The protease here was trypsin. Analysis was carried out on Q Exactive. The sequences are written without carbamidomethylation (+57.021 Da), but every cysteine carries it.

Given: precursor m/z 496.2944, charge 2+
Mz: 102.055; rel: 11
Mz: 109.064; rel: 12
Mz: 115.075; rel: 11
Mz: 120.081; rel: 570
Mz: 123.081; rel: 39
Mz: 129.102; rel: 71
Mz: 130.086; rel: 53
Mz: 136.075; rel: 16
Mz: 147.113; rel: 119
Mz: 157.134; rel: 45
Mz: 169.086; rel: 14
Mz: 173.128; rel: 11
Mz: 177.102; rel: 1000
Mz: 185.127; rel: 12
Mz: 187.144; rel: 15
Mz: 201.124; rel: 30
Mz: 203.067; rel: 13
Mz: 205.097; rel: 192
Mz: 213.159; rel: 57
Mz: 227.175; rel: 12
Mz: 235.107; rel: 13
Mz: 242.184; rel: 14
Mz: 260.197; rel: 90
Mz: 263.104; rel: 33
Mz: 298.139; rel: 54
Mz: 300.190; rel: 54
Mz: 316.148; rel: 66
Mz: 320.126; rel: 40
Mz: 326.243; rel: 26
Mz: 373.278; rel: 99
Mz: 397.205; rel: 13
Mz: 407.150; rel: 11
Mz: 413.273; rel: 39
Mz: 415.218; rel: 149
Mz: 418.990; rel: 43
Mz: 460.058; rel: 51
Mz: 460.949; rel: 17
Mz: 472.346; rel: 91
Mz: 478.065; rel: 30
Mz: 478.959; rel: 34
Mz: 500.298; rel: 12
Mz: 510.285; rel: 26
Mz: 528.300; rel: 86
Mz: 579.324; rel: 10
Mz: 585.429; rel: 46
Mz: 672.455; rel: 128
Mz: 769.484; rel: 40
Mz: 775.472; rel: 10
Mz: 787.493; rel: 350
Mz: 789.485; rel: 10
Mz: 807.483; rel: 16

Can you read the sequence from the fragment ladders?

From precursor m/z 496.2944 and charge 2+, the neutral mass comes to 990.574 Da.

y ions read from the C-terminal end; the starting point is water plus a proton (19.018):
y1 147.113: +128.095 = K
y2 260.197: +113.084 = L/I
y3 373.278: +113.081 = L/I
y4 472.346: +99.068 = V
y5 585.429: +113.083 = L/I
y6 672.455: +87.026 = S
y7 787.493: +115.038 = D
The gap from the last y ion to the whole peptide (MH+) is 204.09, which corresponds to possibly F + G (order not shown)

b ions read from the N-terminal end; the starting point is a proton (1.007):
b2 205.097: +204.090 = possibly F + G (order not shown)
b3 320.126: +115.029 = D
b4 407.150: +87.024 = S

Together the steps give <gap 204.090>DSLVLLK, with each open stretch written as its mass. Each L may be isoleucine.

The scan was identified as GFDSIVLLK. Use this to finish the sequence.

The gap of 204.090 is GF, calculated 204.090.
Peptide mass: 990.575 Da (calculated).

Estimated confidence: near certain
Fragment ions:
m/z 120.081: imm F
m/z 129.102: y_1-H2O
m/z 130.086: y_1-NH3
m/z 147.113: y_1
m/z 173.128: internal SI-CO
m/z 177.102: a_2
m/z 201.124: internal SI
m/z 203.067: internal DS
m/z 205.097: b_2
m/z 213.159: internal IV
m/z 227.175: internal LL
m/z 242.184: y_2-H2O
m/z 260.197: y_2
m/z 298.139: internal DSI-H2O
m/z 300.190: internal SIV
m/z 316.148: internal DSI
m/z 320.126: b_3
m/z 326.243: internal IVL
m/z 373.278: y_3
m/z 407.150: b_4
m/z 413.273: internal SIVL
m/z 415.218: internal DSIV
m/z 472.346: y_4
m/z 585.429: y_5
m/z 672.455: y_6
m/z 769.484: y_7-H2O
m/z 787.493: y_7